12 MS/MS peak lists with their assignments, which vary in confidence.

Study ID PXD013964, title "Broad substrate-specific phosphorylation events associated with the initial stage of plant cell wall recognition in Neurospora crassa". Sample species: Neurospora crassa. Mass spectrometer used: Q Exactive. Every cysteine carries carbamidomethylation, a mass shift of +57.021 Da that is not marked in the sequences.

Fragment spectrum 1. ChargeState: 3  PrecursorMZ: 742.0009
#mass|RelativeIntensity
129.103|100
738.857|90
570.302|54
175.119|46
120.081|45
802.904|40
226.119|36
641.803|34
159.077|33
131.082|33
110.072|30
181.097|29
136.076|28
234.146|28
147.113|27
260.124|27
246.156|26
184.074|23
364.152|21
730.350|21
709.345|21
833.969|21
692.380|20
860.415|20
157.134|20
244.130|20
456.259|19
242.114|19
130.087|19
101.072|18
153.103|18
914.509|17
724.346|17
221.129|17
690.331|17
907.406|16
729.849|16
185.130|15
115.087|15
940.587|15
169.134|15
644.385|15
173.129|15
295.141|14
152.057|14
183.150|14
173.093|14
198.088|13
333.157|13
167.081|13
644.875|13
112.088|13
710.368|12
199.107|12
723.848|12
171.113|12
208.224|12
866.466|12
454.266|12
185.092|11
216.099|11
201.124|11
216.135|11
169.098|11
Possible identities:
1. SATFDKPPSRS[+79.9663]GPMDNPPSR | about even
2. SATFDKPPS[+79.9663]RSGPMDNPPSR | about even
Too few site-determining ions to place the modification firmly.
Peak identities (top candidate): y14-H3PO4^2 = 738.857 | y5 = 570.302 | y1 = 175.119 | immonium F = 120.081 | y15-H3PO4^2 = 802.904 | y12-H3PO4^2 = 641.803 | b2 = 159.077 | a2 = 131.082 | b3 = 260.124 | TFD internal = 364.152 | precursor-H3PO4^3 = 709.345 | y16-H3PO4^2 = 860.415 | y4 = 456.259 | b3-H2O = 242.114 | y13-H3PO4^2 = 690.331 | immonium R-NH3 = 112.088

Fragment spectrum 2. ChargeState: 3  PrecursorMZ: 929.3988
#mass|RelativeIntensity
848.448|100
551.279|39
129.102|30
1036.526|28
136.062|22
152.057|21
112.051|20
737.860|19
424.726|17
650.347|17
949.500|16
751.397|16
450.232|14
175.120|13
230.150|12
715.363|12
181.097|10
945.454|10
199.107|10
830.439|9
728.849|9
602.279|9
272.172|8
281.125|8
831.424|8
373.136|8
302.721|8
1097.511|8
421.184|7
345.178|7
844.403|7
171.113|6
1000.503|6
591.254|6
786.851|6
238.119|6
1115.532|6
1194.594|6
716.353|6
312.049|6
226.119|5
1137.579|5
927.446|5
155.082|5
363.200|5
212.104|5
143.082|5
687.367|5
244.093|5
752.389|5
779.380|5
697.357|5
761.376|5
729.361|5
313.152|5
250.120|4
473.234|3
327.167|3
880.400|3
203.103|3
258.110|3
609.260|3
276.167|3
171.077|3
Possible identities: unassigned

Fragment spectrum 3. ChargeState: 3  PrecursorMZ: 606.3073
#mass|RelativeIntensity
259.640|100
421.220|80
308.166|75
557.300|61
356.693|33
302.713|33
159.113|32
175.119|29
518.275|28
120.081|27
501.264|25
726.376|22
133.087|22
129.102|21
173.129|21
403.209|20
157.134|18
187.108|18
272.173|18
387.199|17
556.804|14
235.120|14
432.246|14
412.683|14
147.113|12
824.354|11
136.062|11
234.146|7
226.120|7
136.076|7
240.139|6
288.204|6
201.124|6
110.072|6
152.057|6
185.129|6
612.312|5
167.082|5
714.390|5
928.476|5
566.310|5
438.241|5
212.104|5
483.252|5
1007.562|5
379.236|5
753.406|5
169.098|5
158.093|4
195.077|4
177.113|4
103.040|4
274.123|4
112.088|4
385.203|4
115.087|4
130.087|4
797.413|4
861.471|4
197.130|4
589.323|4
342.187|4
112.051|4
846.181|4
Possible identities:
1. HPSVPPPPLAPQS[+79.9663]PTSK | almost certain
Elemental formula: C79H126N21O26P
Theoretical neutral mass: 1815.8921 Da
Peak identities: b5^2 = 259.640 | b4 = 421.220 | b6^2 = 308.166 | b7^2 = 356.693 | SV-CO internal = 159.113 | b5 = 518.275 | y5-H3PO4 = 501.264 | y7-H3PO4 = 726.376 | y1-H2O = 129.102 | b4-H2O = 403.209 | LA-CO internal = 157.134 | SV internal = 187.108 | b2 = 235.120 | y4 = 432.246 | y7^2 = 412.683 | y1 = 147.113 | y7 = 824.354 | y2 = 234.146 | PQ internal = 226.120 | immonium H = 110.072 | LA internal = 185.129 | y10-H3PO4 = 1007.562 | PPLA internal = 379.236 | AP internal = 169.098 | y1-NH3 = 130.087 | y8-H3PO4 = 797.413 | VP internal = 197.130

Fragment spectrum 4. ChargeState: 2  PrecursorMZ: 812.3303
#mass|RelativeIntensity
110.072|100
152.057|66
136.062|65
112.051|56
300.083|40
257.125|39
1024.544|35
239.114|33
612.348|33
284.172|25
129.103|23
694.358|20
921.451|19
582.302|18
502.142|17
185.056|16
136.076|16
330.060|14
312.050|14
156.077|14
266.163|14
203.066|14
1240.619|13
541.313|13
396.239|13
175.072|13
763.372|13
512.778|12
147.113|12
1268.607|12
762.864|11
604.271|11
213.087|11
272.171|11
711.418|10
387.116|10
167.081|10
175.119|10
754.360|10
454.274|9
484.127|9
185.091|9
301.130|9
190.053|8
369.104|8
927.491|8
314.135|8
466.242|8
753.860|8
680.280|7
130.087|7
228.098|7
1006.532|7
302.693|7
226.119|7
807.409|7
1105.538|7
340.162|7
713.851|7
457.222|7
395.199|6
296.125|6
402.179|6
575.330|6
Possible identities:
1. DSDS[+79.9663]DPDTVASGLHK | more likely than not
2. DS[+79.9663]DSDPDTVASGLHK | less likely
Too few site-determining ions to place the modification firmly.
Peak identities (top candidate): immonium H = 110.072 | b3-H2O = 300.083 | y10 = 1024.544 | y6 = 612.348 | y2 = 284.172 | y1-H2O = 129.103 | b5-H3PO4 = 502.142 | b2-H2O = 185.056 | y2-H2O = 266.163 | b2 = 203.066 | y5 = 541.313 | a2 = 175.072 | y10^2 = 512.778 | y1 = 147.113 | y7 = 711.418 | b4-H3PO4 = 387.116 | y4 = 454.274 | y9 = 927.491 | PDT internal = 314.135 | y1-NH3 = 130.087 | y10-H2O = 1006.532 | SGLH internal = 395.199 | PDT-H2O internal = 296.125

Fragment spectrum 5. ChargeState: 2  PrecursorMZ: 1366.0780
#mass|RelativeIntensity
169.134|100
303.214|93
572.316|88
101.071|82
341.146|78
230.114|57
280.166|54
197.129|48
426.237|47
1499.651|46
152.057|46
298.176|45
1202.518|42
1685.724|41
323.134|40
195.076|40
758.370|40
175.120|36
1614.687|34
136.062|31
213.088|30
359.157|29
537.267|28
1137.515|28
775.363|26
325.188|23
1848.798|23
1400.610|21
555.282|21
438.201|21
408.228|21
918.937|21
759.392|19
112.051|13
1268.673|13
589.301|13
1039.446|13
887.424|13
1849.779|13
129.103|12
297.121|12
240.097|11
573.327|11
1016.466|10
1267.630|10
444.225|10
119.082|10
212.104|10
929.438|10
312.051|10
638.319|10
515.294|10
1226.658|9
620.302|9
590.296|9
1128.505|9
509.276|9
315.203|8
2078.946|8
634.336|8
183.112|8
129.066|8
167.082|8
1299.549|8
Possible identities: no peptide assigned

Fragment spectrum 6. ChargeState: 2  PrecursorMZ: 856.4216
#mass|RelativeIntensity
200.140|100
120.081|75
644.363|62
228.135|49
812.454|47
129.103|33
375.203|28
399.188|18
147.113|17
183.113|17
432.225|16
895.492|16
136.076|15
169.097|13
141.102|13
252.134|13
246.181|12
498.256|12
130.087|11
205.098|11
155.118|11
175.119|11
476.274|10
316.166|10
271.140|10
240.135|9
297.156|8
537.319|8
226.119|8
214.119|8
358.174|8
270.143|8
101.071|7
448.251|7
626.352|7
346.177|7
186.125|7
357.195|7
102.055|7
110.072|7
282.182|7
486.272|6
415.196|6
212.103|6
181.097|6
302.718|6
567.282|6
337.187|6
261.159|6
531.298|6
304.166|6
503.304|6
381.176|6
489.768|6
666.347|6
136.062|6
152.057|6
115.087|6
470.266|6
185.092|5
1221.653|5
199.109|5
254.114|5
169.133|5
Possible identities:
1. NLFGVSTT[+79.9663]PAPATEVK | highly likely
Elemental formula: C73H119N18O27P
Theoretical neutral mass: 1710.8230 Da
Peak identities: a2 = 200.140 | immonium F = 120.081 | y6 = 644.363 | b2 = 228.135 | y8 = 812.454 | y1-H2O = 129.103 | b3 = 375.203 | PATE internal = 399.188 | y1 = 147.113 | b4 = 432.225 | y9-H3PO4 = 895.492 | PA internal = 169.097 | PA-CO internal = 141.102 | PAT-H2O internal = 252.134 | y2 = 246.181 | PATEV internal = 498.256 | y1-NH3 = 130.087 | FG internal = 205.098 | y4 = 476.274 | APA internal = 240.135 | b3-NH3 = 358.174 | PAT internal = 270.143 | y9-H3PO4^2 = 448.251 | y6-H2O = 626.352 | b3-H2O = 357.195 | immonium E = 102.055 | b4-NH3 = 415.196 | PAPATE internal = 567.282 | PAPA internal = 337.187 | LF internal = 261.159 | b5 = 531.298 | FGV internal = 304.166 | a5 = 503.304

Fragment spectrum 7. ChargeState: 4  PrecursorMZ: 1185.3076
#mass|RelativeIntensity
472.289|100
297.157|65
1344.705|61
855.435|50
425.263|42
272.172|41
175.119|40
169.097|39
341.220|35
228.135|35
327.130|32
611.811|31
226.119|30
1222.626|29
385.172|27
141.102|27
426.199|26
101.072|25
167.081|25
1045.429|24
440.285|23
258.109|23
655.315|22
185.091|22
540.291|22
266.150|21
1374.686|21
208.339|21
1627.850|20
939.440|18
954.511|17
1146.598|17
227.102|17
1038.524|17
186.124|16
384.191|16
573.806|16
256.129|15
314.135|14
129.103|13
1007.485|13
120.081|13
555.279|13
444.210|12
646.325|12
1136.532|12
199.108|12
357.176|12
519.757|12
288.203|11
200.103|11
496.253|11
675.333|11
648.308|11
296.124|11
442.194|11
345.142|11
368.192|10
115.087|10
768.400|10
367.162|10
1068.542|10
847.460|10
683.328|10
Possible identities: no peptide assigned

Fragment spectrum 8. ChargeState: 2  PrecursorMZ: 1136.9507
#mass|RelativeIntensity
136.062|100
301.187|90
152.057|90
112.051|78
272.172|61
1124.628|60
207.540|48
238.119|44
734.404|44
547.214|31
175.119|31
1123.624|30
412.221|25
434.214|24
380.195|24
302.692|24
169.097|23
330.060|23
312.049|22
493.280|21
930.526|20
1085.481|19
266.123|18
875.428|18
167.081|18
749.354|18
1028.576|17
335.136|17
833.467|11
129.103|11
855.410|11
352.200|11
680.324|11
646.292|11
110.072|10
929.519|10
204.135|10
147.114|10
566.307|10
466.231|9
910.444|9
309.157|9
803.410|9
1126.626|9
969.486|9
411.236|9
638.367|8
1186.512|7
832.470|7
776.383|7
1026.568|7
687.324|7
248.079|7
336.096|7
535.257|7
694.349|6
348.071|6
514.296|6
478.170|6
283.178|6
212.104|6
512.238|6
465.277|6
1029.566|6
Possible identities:
1. AAS[+79.9663]PALS[+79.9663]DVDTPSS[+79.9663]PAHQPGK | about even
2. AAS[+79.9663]PALSDVDT[+79.9663]PSS[+79.9663]PAHQPGK | about even
Too few site-determining ions to place the modification firmly.
Peak identities (top candidate): y3 = 301.187 | y7 = 734.404 | y4-NH3 = 412.221 | PAHQ internal = 434.214 | b5-H3PO4 = 380.195 | b6-H3PO4 = 493.280 | y10 = 1085.481 | y1-H2O = 129.103 | immonium H = 110.072 | y2 = 204.135 | y1 = 147.114 | y5 = 566.307 | b4-H3PO4 = 309.157 | y8-H3PO4 = 803.410 | y4-H2O = 411.236 | y11 = 1186.512 | AS[+79.9663]P internal = 336.096 | b5 = 478.170 | y3-H2O = 283.178 | b3-H3PO4 = 212.104

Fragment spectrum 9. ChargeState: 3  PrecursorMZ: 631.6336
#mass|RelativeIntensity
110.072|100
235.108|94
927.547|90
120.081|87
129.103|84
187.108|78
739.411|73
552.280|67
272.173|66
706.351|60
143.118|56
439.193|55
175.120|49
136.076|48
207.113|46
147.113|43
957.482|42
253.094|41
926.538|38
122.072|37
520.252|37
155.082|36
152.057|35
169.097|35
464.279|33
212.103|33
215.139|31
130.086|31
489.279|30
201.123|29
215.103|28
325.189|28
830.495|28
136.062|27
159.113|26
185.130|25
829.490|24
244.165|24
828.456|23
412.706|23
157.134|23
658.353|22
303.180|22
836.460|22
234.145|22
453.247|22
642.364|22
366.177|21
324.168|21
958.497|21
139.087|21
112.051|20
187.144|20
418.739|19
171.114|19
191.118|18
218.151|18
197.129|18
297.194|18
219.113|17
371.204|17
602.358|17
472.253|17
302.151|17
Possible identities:
1. SVHDLPGPSS[+79.9663]PPGLTHSK | highly likely
Elemental formula: C79H126N23O29P
Theoretical neutral mass: 1891.8829 Da
Peak identities: immonium H = 110.072 | y1-H2O = 129.103 | b2 = 187.108 | y7 = 739.411 | b5 = 552.280 | b7 = 706.351 | b4 = 439.193 | y1 = 147.113 | b2-H2O = 169.097 | y1-NH3 = 130.086 | a2 = 159.113 | y8 = 836.460 | y2 = 234.145 | y9-H3PO4^2 = 453.247 | y6 = 642.364 | HDL internal = 366.177 | b3 = 324.168 | y8^2 = 418.739 | y3 = 371.204 | y4 = 472.253

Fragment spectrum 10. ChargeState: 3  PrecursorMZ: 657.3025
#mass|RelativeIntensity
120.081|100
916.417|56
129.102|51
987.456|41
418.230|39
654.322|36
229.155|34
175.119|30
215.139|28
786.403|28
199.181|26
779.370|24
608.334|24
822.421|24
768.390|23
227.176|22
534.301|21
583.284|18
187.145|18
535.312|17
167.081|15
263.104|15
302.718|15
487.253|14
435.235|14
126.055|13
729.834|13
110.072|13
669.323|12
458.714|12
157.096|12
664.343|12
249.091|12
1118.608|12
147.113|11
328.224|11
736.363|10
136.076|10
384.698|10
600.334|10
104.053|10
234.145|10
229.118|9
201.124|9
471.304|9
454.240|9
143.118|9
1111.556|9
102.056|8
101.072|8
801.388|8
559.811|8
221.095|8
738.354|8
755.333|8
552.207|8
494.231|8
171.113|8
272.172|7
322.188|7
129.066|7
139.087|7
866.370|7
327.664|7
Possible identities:
1. RPAEEAFDAVEGLS[+79.9663]PSSK | almost certain
Elemental formula: C81H129N22O33P
Theoretical neutral mass: 1968.8830 Da
Peak identities: immonium F = 120.081 | b8 = 916.417 | y1-H2O = 129.102 | b9 = 987.456 | y4 = 418.230 | b6 = 654.322 | y8-H3PO4 = 786.403 | b5 = 583.284 | y5-H3PO4 = 487.253 | b8^2 = 458.714 | y1 = 147.113 | y6-H3PO4 = 600.334 | y2 = 234.145 | b4 = 454.240 | immonium E = 102.056 | b7 = 801.388 | y7 = 755.333 | b9^2 = 494.231 | y8-H2O = 866.370 | b6^2 = 327.664

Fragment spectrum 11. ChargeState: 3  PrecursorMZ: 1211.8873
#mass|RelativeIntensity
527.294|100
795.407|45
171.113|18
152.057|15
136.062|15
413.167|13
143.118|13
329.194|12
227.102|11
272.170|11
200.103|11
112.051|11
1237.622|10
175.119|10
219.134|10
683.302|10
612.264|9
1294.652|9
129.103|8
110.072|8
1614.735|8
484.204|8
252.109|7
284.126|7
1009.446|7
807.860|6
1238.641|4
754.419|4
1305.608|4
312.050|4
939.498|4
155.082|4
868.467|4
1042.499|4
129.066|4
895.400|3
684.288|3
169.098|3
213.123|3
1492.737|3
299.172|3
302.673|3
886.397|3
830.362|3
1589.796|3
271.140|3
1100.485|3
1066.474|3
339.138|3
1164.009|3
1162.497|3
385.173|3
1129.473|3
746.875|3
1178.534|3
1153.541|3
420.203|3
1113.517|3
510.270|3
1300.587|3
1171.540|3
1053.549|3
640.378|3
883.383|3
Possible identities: none found

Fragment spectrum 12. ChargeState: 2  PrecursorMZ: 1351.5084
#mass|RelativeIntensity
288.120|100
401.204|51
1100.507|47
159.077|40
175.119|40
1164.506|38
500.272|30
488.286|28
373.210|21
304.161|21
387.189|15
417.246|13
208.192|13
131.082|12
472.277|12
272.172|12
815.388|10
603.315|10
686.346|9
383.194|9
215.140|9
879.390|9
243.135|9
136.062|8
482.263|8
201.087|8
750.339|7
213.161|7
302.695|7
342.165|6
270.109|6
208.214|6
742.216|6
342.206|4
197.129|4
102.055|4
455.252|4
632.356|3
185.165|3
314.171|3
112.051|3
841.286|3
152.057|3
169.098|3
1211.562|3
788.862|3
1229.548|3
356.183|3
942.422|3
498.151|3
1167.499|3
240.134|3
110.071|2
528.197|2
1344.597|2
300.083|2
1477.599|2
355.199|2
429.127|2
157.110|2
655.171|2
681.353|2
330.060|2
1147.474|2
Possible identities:
1. SAEIVVDS[+79.9663]DES[+79.9663]DEPGMEM[+15.9949]DALER as its M+2 isotope | almost certain
Elemental formula: C101H164N26O52P2S2
Theoretical neutral mass: 2698.9905 Da
Peak identities: b3 = 288.120 | b4 = 401.204 | y10-CH4SO = 1100.507 | b2 = 159.077 | y1 = 175.119 | y10 = 1164.506 | b5 = 500.272 | y4 = 488.286 | a4 = 373.210 | y2 = 304.161 | y3 = 417.246 | a2 = 131.082 | a5 = 472.277 | y7-CH4SO = 815.388 | y5 = 603.315 | y6-CH4SO = 686.346 | b4-H2O = 383.194 | EI-CO internal = 215.140 | y7 = 879.390 | EI internal = 243.135 | b5-H2O = 482.263 | AE internal = 201.087 | IV internal = 213.161 | b3-H2O = 270.109 | EIV internal = 342.206 | immonium E = 102.055 | IV-CO internal = 185.165 | AEI internal = 314.171 | y11-CH4SO = 1229.548 | y13-H3PO4 = 1477.599 | y1-H2O = 157.110 | y10-NH3 = 1147.474